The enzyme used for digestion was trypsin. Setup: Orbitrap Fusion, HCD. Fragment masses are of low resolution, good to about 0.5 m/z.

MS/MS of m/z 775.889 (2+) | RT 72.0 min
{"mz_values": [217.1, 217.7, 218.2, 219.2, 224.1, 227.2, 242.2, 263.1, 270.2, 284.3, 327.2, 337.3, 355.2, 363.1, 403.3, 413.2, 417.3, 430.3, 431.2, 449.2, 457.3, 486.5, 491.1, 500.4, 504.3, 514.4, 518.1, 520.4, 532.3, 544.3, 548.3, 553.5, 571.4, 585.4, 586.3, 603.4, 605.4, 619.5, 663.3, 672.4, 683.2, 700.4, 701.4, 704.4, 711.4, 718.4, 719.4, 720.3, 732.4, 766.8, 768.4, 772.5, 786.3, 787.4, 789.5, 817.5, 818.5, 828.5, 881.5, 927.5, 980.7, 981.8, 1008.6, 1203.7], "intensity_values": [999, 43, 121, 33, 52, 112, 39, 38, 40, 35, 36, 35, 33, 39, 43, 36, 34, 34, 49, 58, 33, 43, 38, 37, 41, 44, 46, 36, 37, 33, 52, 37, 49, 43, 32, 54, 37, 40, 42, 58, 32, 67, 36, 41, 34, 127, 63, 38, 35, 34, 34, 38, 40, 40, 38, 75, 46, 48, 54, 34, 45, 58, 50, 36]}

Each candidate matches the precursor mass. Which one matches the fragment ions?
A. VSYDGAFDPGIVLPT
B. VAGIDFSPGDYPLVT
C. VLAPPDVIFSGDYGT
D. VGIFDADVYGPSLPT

D = VGIFDADVYGPSLPT.

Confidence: 99%
Fragment matches: 217.1 = y2, 242.2 = a3, 270.2 = b3, 504.3 = a5, 532.3 = b5, 571.4 = y6, 585.4 = b6-H2O, 603.4 = b6, 700.4 = b7-H2O, 701.4 = b7-H2O M+1, 718.4 = b7, 719.4 = b7 M+1, 789.5 = a8, 817.5 = b8, 818.5 = b8 M+1, 980.7 = b9, 1203.7 = b12-H2O